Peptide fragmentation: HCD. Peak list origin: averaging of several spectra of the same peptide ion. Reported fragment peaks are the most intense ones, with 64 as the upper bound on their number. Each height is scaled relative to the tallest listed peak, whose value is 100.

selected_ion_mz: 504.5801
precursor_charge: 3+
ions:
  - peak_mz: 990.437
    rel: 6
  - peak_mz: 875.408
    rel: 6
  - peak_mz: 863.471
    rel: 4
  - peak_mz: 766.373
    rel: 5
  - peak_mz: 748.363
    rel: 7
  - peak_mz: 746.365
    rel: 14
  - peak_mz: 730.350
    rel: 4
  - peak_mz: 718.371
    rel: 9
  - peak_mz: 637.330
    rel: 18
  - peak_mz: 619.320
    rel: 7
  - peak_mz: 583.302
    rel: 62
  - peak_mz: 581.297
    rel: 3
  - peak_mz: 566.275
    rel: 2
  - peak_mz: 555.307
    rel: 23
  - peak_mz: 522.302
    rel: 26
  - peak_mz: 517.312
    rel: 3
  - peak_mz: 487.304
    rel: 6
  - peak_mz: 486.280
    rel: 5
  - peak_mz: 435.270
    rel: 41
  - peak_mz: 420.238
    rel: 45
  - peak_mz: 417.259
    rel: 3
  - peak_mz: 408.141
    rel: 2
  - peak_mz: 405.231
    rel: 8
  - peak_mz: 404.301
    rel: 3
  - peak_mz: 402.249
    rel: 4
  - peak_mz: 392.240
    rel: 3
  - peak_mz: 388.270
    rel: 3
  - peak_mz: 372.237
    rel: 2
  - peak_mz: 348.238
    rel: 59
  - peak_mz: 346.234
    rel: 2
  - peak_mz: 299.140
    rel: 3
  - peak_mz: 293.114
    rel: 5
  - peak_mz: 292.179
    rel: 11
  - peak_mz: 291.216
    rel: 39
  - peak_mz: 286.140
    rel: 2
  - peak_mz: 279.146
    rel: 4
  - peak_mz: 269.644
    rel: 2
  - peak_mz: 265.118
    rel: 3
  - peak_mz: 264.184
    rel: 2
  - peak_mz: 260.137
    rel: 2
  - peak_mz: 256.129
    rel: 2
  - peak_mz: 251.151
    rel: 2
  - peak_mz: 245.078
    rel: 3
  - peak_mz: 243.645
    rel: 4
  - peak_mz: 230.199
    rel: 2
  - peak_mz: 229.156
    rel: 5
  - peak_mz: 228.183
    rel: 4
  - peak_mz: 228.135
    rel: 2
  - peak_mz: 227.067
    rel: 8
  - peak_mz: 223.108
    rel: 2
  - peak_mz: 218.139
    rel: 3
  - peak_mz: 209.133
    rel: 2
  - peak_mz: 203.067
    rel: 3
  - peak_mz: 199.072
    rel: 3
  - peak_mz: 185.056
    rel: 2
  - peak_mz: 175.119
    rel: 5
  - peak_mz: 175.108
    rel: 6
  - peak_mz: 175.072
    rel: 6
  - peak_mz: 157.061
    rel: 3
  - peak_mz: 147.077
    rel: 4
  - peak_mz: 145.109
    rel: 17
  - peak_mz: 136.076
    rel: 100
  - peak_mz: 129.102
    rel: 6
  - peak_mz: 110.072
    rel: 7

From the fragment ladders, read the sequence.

The precursor appears at m/z 504.5801 with charge 3+; its neutral mass is 1510.718 Da.

y-ion ladder, read starting at the C-terminus, from H2O plus a proton (19.018):
y1 291.216: +272.198 = K(+144.10)
y2 348.238: +57.022 = G
y3 435.270: +87.032 = S
y4 522.302: +87.032 = S
y5 637.330: +115.028 = D
y6 766.373: +129.043 = E
The gap from the last y ion to the whole peptide (MH+) is 745.35, which corresponds to residues left unassigned

The b series goes from the N-terminus, and its starting value is a proton (1.007):
b1 292.179: +291.172 = F with the terminal +144.10
b2 420.238: +128.059 = Q
b3 583.302: +163.064 = Y
b4 746.365: +163.063 = Y
b5 875.408: +129.043 = E
b6 990.437: +115.029 = D

The peptide in the match is [+144.1021]-FQYYEDSSGK[+144.1021], at 1510.718 Da by calculation.

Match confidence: 99%
Matched peaks:
mz,ion
136.08,imm Y
583.30,b3
348.24,y2
420.24,b2
435.27,y3
291.22,y1
522.30,y4
555.31,a3
637.33,y5
145.11,intact tag
746.37,b4
292.18,b1
718.37,a4
227.07,internal ED-H2O
619.32,y5-H2O
748.36,y6-H2O
175.07,internal SS
875.41,b5
990.44,b6
766.37,y6
293.11,internal YE
147.08,internal SS-CO
157.06,internal SS-H2O
417.26,y3-H2O
245.08,internal ED
218.14,y3++
203.07,internal DS
265.12,internal YE-CO
392.24,a2
185.06,internal DS-H2O
408.14,internal YED
264.18,a1
566.28,b3-NH3
209.13,y3-H2O++